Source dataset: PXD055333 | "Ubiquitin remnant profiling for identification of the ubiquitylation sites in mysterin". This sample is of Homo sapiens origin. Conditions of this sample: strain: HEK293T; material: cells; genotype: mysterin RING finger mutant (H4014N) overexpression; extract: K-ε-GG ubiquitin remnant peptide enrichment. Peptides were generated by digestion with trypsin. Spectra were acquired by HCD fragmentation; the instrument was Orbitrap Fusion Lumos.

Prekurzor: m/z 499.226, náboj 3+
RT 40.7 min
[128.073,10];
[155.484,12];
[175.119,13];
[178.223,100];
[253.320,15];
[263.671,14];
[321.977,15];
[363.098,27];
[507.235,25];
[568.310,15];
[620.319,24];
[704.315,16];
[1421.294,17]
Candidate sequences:
1. C[Carbamidomethyl]SDPSSK[GG]LC[Carbamidomethyl]ATR [probable]
Calculated monoisotopic mass: 1494.6555 Da | Explained intensity: 29% | Backbone bonds with an ion: 4 of 11 | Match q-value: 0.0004 | Taxon: Homo sapiens
Assignments: b(3) = 363.098; y(4) = 507.235; y(5) = 620.319; y(1) = 175.119